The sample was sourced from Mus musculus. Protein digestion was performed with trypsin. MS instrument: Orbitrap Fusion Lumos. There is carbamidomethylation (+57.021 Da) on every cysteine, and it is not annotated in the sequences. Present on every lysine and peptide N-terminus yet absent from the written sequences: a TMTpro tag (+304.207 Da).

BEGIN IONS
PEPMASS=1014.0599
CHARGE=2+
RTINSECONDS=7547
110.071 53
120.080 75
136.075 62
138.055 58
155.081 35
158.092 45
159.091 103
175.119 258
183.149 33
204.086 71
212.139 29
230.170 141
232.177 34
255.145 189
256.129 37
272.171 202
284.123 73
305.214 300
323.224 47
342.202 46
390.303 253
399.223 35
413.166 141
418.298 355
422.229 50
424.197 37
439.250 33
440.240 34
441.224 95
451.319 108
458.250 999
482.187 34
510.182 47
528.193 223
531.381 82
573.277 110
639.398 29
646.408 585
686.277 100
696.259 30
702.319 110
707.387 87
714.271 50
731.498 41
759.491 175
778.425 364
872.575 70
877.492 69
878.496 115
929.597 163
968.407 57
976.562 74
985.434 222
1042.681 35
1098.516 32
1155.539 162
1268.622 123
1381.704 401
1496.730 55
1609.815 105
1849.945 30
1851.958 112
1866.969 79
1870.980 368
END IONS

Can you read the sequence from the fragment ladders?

The uncharged mass of the precursor at m/z 1014.0599 (2+) is 2026.105 Da.

Start at 19.018 (water plus a proton) and follow the y series from the C-terminus:
y1 175.119: +156.101 = R
y2 272.171: +97.052 = P
y3 458.250: +186.079 = W
y4 573.277: +115.027 = D
y5 702.319: +129.042 = E
y? 985.434: +283.115 = a gap (could be P + W, in either order)
y? 1098.516: +113.082 = L/I
y? 1155.539: +57.023 = G
y? 1268.622: +113.083 = L/I
y? 1381.704: +113.082 = L/I
y? 1496.730: +115.026 = D
y? 1609.815: +113.085 = L/I
Between the last y ion and the whole peptide (MH+): 417.30 = L/I with the terminal +304.21

b series (read from the N-terminus; start 1.007, a proton):
b1 418.298: +417.291 = L/I with the terminal +304.21
b2 531.381: +113.083 = L/I
b3 646.408: +115.027 = D
b4 759.491: +113.083 = L/I
b5 872.575: +113.084 = L/I
b6 929.597: +57.022 = G
b7 1042.681: +113.084 = L/I

These singly charged ions give only part of the sequence: LLDLLGL<gap 283.115>EDWPR. Mass does not tell L from I, so L stands for either.

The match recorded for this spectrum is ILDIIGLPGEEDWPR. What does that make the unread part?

Gap 283.115 -> PGE (283.117)
The peptide's calculated mass is 2026.106 Da.

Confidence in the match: 99%
Peak labels:
175.119 → y1 +R
272.171 → y2 +P
458.250 → y3 +W
573.277 → y4 +D
702.319 → y5 +E
985.434 → y8 +PGE
1098.516 → y9 +L
1155.539 → y10 +G
1268.622 → y11 +I
1381.704 → y12 +I
1496.730 → y13 +D
1609.815 → y14 +L
418.298 → b1 +I
531.381 → b2 +L
646.408 → b3 +D
759.491 → b4 +I
872.575 → b5 +I
929.597 → b6 +G
1042.681 → b7 +L
158.092 → y1-NH3
255.145 → y2-NH3
440.240 → y3-H2O
441.224 → y3-NH3
968.407 → y8-NH3
390.303 → a1
731.498 → a4
155.081 → internal PG
284.123 → internal PGE
342.202 → internal LDI
399.223 → internal DIIG
413.166 → internal PGEE
528.193 → internal PGEED
714.271 → internal PGEEDW
159.091 → W immonium
305.214 → tag ion